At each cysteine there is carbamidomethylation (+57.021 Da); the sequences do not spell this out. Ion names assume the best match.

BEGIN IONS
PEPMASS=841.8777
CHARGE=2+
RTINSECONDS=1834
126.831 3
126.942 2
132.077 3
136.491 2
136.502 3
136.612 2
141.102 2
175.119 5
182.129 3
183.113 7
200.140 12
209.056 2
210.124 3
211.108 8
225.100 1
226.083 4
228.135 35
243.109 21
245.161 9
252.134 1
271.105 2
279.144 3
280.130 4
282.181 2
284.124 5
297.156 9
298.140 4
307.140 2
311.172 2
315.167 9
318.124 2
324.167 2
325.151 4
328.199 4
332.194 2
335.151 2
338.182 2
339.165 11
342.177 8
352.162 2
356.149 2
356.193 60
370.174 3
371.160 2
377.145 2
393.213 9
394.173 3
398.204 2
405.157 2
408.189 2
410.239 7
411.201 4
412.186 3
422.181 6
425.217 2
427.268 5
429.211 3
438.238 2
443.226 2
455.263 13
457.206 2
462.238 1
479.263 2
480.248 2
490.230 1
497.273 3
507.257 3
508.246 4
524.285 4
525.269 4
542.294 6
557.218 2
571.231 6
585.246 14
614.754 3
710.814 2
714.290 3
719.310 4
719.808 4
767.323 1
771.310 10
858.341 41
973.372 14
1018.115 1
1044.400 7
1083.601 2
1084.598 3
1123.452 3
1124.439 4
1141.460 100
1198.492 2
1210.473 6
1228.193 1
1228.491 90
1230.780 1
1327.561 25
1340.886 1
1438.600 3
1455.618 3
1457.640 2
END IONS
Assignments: 175.12 = y1 | 200.14 = a2 | 210.12 = b2-H2O | 211.11 = b2-NH3 | 228.14 = b2 | 243.11 = internal-NQ | 284.12 = internal-PAD | 297.16 = internal-QVS-H2O | 315.17 = internal-QVS | 318.12 = y2-NH3 | 328.20 = a3 | 335.15 = y2 | 338.18 = b3-H2O | 339.17 = b3-NH3 | 342.18 = internal-NQV | 356.19 = b3 | 405.16 = y3-NH3 | 422.18 = y3 | 427.27 = a4 | 429.21 = internal-NQVS | 438.24 = b4-NH3 | 455.26 = b4 | 524.29 = b5-H2O | 525.27 = b5-NH3 | 542.29 = b5 | 557.22 = internal-PADSGE | 571.23 = y10++ | 585.25 = y4 | 614.75 = y11++ | 714.29 = y5 | 719.31 = y13-H2O++ | 719.81 = y13-H2O++ isotope | 771.31 = y6 | 858.34 = y7 | 973.37 = y8 | 1044.40 = y9 | 1123.45 = y10-H2O | 1124.44 = y10-NH3 | 1141.46 = y10 | 1210.47 = y11-H2O | 1228.49 = y11 | 1327.56 = y12 | 1438.60 = y13-NH3 | 1455.62 = y13
First choice: LNQVSPADSGEYSCR [confident, 99%]
Error: +2.5 ppm | Cleavages seen: 13 of 14 | Measured neutral mass: 1681.741 Da | Stretches of unproven order: L1-N2

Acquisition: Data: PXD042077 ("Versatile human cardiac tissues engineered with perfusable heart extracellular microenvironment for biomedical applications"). This one is from Sus scrofa domesticus. Experimental condition: material: decellularized heart extracellular matrix hydrogel. enzyme=trypsin. Tandem mass spectra were obtained on Q Exactive HF by means of HCD fragmentation.